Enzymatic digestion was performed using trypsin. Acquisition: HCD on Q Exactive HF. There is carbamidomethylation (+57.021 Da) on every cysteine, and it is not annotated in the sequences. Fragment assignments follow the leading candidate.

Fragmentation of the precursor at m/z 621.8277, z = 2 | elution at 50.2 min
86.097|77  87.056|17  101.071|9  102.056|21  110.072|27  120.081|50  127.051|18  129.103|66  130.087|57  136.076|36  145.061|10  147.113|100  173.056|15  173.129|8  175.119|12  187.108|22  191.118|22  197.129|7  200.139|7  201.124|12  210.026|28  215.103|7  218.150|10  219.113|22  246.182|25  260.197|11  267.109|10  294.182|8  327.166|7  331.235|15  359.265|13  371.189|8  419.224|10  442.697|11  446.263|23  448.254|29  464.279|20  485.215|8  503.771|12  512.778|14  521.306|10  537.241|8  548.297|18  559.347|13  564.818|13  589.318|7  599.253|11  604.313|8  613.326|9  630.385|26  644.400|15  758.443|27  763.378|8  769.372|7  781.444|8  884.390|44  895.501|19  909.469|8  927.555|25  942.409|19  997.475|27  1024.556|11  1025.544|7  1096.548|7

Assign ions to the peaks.
mz,ion
147.113,y1
246.182,y2
359.265,y3
644.400,y6
758.443,y7
895.501,y8
448.254,y8++
1024.556,y9
512.778,y9++
548.297,y10++
219.113,b2
485.215,b4
599.253,b5
769.372,b7
884.390,b8
442.697,b8++
997.475,b9
1096.548,b10
129.103,y1-H2O
130.087,y1-NH3
503.771,y9-H2O++
191.118,a2
267.109,internal-EH
86.097,imm. L/I
87.056,imm. N
102.056,imm. E
110.072,imm. H
120.081,imm. F

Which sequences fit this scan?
{"FAEHNGLDLVK": 0.99}

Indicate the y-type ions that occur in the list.
y1, y2, y3, y6, y7, y8, y9 and y10.

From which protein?
Isoleucine--tRNA ligase (ileS, D8DWL1), residues 5 to 15.